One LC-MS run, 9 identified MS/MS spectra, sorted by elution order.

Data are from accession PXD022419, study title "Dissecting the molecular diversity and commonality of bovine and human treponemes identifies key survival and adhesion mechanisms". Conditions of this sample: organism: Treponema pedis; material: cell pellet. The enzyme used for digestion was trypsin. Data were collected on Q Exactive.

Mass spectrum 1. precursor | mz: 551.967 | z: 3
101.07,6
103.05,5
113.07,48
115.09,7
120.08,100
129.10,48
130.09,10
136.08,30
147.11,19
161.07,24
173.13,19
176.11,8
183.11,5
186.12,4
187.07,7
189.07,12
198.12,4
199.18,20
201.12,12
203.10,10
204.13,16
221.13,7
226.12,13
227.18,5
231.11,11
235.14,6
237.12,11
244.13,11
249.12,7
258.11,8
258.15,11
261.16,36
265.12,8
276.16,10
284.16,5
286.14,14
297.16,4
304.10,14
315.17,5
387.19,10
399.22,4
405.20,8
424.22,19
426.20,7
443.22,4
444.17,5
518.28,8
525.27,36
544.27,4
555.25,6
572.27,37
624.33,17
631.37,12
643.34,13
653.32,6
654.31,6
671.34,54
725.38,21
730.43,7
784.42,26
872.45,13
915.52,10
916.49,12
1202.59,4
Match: IIPQGDDVRIDIDGK
How sure: very likely
Explained intensity: 17%
Protein: Chaperone protein DnaK (dnaK, S6A8V5)
Neutral mass: 1652.879 Da
Interpreted peaks:
m/z 129.10: y1-H2O
m/z 199.18: a2
m/z 147.11: y1
m/z 624.33: b6
m/z 204.13: y2
m/z 130.09: y1-NH3
m/z 915.52: y8
m/z 101.07: immonium Q
m/z 227.18: b2
m/z 186.12: y2-H2O
m/z 1202.59: y11
Probable co-eluting peptide: GMDAVLIEEK (2+, m/z 552.79): b2 189.07, y2 276.16, b3 304.10, y3 405.20, y4 518.28, y5 631.37, y8 916.49

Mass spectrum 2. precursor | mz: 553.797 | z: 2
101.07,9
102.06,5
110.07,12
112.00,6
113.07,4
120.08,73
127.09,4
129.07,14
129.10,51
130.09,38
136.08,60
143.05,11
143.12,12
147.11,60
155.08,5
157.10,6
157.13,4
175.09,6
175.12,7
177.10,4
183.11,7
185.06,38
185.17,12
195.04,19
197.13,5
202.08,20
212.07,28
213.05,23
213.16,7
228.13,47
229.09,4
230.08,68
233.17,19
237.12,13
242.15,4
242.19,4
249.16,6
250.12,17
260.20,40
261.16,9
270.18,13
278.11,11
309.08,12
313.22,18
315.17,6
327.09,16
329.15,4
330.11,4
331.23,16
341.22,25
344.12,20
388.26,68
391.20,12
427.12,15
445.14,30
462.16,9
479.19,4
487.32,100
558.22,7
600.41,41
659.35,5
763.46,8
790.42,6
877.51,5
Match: DNNYIVGALK
How sure: near certain
Explained intensity: 70%
Protein: Aminotransferase (TPE_1960, S6A8U4)
Neutral mass: 1105.579 Da
Interpreted peaks:
m/z 487.32: y5
m/z 230.08: b2
m/z 388.26: y4
m/z 147.11: y1
m/z 136.08: immonium Y
m/z 129.10: y1-H2O
m/z 228.13: VGA internal
m/z 600.41: y6
m/z 260.20: y2
m/z 130.09: y1-NH3
m/z 212.07: b2-H2O
m/z 341.22: IVGA internal
m/z 213.05: b2-NH3
m/z 344.12: b3
m/z 202.08: a2
m/z 313.22: y3-H2O
m/z 250.12: NY-CO internal
m/z 327.09: b3-NH3
m/z 331.23: y3
m/z 129.07: GA internal
m/z 270.18: IVG internal
m/z 391.20: NYI internal
m/z 185.17: IV-CO internal
m/z 278.11: NY internal
m/z 101.07: GA-CO internal
m/z 213.16: IV internal
m/z 157.10: VG internal
m/z 877.51: y8
m/z 229.09: NN internal
m/z 242.15: GAL internal
m/z 242.19: y2-H2O

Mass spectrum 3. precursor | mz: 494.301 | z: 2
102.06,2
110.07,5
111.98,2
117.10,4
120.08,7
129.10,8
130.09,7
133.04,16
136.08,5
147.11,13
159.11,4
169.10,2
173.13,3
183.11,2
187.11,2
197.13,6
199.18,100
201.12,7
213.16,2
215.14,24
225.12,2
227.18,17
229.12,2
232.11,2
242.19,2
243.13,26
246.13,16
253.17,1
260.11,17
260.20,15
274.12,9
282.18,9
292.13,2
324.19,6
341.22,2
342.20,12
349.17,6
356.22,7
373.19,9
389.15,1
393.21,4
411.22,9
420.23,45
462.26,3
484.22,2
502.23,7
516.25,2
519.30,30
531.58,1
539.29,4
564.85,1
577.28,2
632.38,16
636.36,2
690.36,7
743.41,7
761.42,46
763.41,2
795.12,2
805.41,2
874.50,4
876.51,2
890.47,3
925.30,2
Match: LIEIVC(+57.02)LK
How sure: near certain
Explained intensity: 78%
Protein: dTDP-glucose 4,6-dehydratase (rfbB, S6A7U9)
Neutral mass: 986.587 Da
Interpreted peaks:
m/z 199.18: a2
m/z 761.42: y6
m/z 420.23: y3
m/z 519.30: y4
m/z 243.13: IE internal
m/z 215.14: IE-CO internal
m/z 227.18: b2
m/z 260.11: VC(+57.02) internal
m/z 632.38: y5
m/z 133.04: immonium C(cam)
m/z 246.13: C(+57.02)L-CO internal
m/z 260.20: y2
m/z 147.11: y1
m/z 342.20: EIV internal
m/z 274.12: C(+57.02)L internal
m/z 129.10: y1-H2O
m/z 356.22: b3
m/z 502.23: EIVC(+57.02) internal
m/z 130.09: y1-NH3
m/z 743.41: y6-H2O
m/z 324.19: EIV-H2O internal
m/z 874.50: y7
m/z 232.11: VC(+57.02)-CO internal
m/z 225.12: IE-H2O internal
m/z 242.19: y2-H2O
m/z 213.16: IV internal
m/z 102.06: immonium E

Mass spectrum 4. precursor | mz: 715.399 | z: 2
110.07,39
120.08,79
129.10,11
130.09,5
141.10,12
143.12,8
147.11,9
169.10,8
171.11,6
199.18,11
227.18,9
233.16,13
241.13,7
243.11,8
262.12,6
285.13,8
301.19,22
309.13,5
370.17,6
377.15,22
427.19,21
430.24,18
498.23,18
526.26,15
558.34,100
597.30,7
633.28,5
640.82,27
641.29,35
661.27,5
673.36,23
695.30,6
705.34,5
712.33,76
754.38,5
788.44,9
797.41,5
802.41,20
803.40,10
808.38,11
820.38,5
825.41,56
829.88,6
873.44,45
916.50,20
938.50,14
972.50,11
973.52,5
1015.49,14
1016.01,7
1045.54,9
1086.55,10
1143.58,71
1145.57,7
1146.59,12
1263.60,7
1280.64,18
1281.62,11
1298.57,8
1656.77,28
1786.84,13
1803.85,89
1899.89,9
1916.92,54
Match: GLLTEGAGLSELAAK
How sure: very likely
Explained intensity: 9%
Protein: Urocanate reductase (TPE_2237, S6A4S0)
Neutral mass: 1428.783 Da
Interpreted peaks:
m/z 916.50: y10
m/z 430.24: y9(2+)
m/z 1146.59: y12
m/z 129.10: y1-H2O
m/z 788.44: y8
m/z 1045.54: y11
m/z 147.11: y1
m/z 143.12: a2
m/z 171.11: b2
m/z 130.09: y1-NH3
Probable co-eluting peptide: APSNQVDILLFNDFHGNVAEDTRPGK (4+, m/z 714.36): b2 169.10, b4 370.17, b5 498.23, b6 597.30, b7 712.33, y9 972.50, y10 1086.55, y11 1143.58, y15 1656.77, y17 1916.92

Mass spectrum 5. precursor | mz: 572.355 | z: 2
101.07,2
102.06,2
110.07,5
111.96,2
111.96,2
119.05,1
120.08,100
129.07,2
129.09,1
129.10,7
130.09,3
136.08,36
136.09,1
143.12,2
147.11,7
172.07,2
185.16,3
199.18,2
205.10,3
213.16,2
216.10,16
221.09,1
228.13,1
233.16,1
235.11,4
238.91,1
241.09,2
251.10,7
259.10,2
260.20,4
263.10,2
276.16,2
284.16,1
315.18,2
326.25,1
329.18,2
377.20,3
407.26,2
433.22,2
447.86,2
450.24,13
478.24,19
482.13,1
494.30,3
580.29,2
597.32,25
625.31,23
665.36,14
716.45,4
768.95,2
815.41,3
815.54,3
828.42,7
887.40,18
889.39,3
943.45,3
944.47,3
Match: TNLVILLTEK
How sure: very likely
Explained intensity: 12%
Protein: Radical SAM domain-containing protein (pcaC, S5ZVD9)
Neutral mass: 1142.695 Da
Interpreted peaks:
m/z 216.10: b2
m/z 129.10: y1-H2O
m/z 147.11: y1
m/z 716.45: y6
m/z 377.20: y3
m/z 815.54: y7
m/z 130.09: y1-NH3
m/z 329.18: b3
m/z 276.16: y2
m/z 102.06: immonium E
Probable co-eluting peptide: RGTYFFDYGNSFLK (3+, m/z 572.28): y2 260.20, b3 315.18, y3 407.26, b4 478.24, y4 494.30, b5 625.31, y6 665.36, b7 887.40, y8 943.45

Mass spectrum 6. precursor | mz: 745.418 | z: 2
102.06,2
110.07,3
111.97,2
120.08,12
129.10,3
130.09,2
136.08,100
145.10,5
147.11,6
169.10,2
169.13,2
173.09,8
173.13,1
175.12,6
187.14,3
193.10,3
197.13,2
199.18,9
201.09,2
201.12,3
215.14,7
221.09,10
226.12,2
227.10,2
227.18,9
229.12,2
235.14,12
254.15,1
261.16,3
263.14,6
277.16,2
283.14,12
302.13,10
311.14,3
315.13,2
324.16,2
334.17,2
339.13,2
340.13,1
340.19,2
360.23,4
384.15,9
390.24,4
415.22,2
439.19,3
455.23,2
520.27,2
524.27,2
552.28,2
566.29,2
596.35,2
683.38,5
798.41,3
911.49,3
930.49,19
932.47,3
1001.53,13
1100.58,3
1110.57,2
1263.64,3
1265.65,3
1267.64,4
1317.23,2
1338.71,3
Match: LLYVAPETLLSDR
How sure: very likely
Explained intensity: 56%
Protein: DNA helicase RecQ (recQ, S6A2D8)
Neutral mass: 1488.821 Da
Interpreted peaks:
m/z 136.08: immonium Y
m/z 930.49: y8
m/z 1001.53: y9
m/z 235.14: YV-CO internal
m/z 227.18: b2
m/z 199.18: a2
m/z 215.14: TL internal
m/z 263.14: YV internal
m/z 175.12: y1
m/z 390.24: b3
m/z 1100.58: y10
m/z 201.12: LS internal
m/z 1263.64: y11
m/z 187.14: TL-CO internal
m/z 102.06: immonium E
m/z 197.13: TL-H2O internal
m/z 277.16: LY internal
m/z 227.10: PE internal
m/z 169.10: AP internal
m/z 334.17: YVA internal
m/z 173.13: LS-CO internal
Probable co-eluting peptide: YGYVTAEIANEIIDSHVVNK (3+, m/z 745.72): y1 147.11, b2 221.09, y2 261.16, y3 360.23, b3 384.15, y5 596.35, y6 683.38, y7 798.41, y8 911.49, y12 1338.71

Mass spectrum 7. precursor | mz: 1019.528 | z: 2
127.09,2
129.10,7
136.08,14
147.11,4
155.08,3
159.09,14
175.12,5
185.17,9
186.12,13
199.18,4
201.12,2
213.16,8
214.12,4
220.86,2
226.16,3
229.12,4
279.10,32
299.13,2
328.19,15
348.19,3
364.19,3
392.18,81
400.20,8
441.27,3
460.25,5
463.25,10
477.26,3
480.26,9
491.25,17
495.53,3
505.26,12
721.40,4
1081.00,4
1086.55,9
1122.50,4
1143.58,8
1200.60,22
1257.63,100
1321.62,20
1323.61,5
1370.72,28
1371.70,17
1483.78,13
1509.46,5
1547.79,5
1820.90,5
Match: YDLVIIGGGPGGM(+15.99)AAGIYAAR
How sure: very likely
Explained intensity: 64%
Protein: Thioredoxin reductase (trxB, S6A3N3)
Neutral mass: 2037.041 Da
Interpreted peaks:
m/z 1257.63: y15-CH4SO
m/z 392.18: b3
m/z 279.10: b2
m/z 1370.72: y16-CH4SO
m/z 1321.62: y15
m/z 491.25: b4
m/z 328.19: DLV internal
m/z 136.08: immonium Y
m/z 463.25: a4
m/z 480.26: y4
m/z 1143.58: y13-CH4SO
m/z 1547.79: y17
m/z 175.12: y1
m/z 721.40: y7
m/z 364.19: a3

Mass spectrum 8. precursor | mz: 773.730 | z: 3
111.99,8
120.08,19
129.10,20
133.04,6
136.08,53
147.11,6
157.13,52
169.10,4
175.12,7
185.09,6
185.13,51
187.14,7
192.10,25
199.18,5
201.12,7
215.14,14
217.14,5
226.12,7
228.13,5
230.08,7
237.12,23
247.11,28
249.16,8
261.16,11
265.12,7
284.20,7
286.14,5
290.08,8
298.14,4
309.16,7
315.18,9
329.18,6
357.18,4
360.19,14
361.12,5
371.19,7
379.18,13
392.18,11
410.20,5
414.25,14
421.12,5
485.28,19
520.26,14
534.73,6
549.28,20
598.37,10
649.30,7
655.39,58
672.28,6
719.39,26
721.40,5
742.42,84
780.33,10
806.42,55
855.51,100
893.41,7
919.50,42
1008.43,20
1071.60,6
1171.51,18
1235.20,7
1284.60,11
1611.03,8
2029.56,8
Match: AIVDAC(+57.02)ETGPATTIISGLAVGM(+15.99)R
How sure: very likely
Explained intensity: 59%
Protein: Putative K(+)-stimulated pyrophosphate-energized sodium pump (hppA, S6A377)
Neutral mass: 2318.168 Da
Interpreted peaks:
m/z 855.51: y9-CH4SO
m/z 742.42: y8-CH4SO
m/z 655.39: y7-CH4SO
m/z 806.42: y8
m/z 157.13: a2
m/z 185.13: b2
m/z 919.50: y9
m/z 719.39: y7
m/z 549.28: y5
m/z 485.28: y5-CH4SO
m/z 360.19: y7(2+)
m/z 414.25: y4-CH4SO
m/z 379.18: y3
m/z 598.37: y6-CH4SO
m/z 315.18: y3-CH4SO
m/z 226.12: GPA internal
m/z 371.19: PATT internal
m/z 284.20: b3
m/z 175.12: y1
m/z 329.18: SGLA internal
m/z 133.04: immonium C(cam)
m/z 228.13: AVG internal
m/z 286.14: VDA internal
m/z 721.40: y15-H2O(2+)
m/z 361.12: AC(+57.02)E internal

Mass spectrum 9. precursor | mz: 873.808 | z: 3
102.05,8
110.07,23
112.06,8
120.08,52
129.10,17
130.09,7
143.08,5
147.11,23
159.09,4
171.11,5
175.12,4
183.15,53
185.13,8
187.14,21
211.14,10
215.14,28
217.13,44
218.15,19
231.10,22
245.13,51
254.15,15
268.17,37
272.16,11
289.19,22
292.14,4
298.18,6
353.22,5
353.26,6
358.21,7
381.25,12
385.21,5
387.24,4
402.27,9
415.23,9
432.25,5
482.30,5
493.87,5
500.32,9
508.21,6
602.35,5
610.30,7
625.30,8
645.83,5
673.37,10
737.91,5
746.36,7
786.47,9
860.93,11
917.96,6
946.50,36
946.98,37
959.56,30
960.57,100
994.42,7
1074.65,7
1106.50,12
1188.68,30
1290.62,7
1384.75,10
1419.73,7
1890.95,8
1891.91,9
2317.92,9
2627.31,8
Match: FPIGLTVPGSEHGEGELILAAELAAK
How sure: very likely
Explained intensity: 46%
Protein: Glycine reductase complex protein GrdD (grdD, S5ZS10)
Neutral mass: 2618.402 Da
Interpreted peaks:
m/z 120.08: immonium F
m/z 245.13: b2
m/z 217.13: a2
m/z 268.17: PIG internal
m/z 946.50: y19(2+)
m/z 147.11: y1
m/z 110.07: immonium H
m/z 289.19: y3
m/z 218.15: y2
m/z 129.10: y1-H2O
m/z 254.15: VPG internal
m/z 381.25: PIGL internal
m/z 272.16: y3-NH3
m/z 860.93: b17(2+)
m/z 1384.75: y14
m/z 402.27: y4
m/z 415.23: b4
m/z 786.47: y8
m/z 102.05: immonium E
m/z 130.09: y1-NH3
m/z 358.21: b3
m/z 508.21: PGSEH internal
m/z 298.18: TVP internal
m/z 602.35: y6
m/z 385.21: LAAE internal
m/z 387.24: a4